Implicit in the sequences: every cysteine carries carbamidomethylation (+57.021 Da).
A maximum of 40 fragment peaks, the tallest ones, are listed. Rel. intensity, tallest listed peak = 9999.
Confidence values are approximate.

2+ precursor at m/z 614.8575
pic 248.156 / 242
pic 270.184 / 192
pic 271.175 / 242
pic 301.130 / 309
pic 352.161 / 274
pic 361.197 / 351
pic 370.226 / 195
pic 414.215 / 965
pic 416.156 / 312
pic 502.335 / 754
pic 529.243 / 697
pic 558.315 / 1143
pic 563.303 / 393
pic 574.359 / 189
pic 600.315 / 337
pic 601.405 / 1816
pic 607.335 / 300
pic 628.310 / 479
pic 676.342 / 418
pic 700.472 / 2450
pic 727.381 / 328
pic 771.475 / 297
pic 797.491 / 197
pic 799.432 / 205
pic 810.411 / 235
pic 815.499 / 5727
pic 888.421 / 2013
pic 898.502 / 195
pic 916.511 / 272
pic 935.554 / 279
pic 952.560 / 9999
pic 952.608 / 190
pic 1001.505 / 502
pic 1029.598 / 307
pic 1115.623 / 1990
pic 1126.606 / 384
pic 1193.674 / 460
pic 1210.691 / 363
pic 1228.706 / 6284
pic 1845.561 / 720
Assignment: LYHDVVTILR - 65% or LYHDVVTIIR - 35%
The sequence fits with Ile and with Leu.
Interpreted peaks for the first candidate: 271.18 [y2-NH3]; 301.13 [internal YH]; 352.16 [internal HDV]; 414.22 [b3]; 416.16 [internal YHD]; 502.34 [y4]; 529.24 [b4]; 558.32 [y9²⁺]; 600.32 [a5]; 601.41 [y5]; 628.31 [b5]; 700.47 [y6]; 727.38 [b6]; 797.49 [y7-H2O]; 810.41 [b7-H2O]; 815.50 [y7]; 952.56 [y8]; 1115.62 [y9]; 1228.71 [p]

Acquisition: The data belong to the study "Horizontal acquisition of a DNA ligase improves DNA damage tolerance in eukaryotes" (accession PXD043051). This one is from Adineta vaga. Recorded for this sample: material: whole animal soluble protein extract. The protein sample was treated with trypsin for digestion. Data acquired on timsTOF Pro.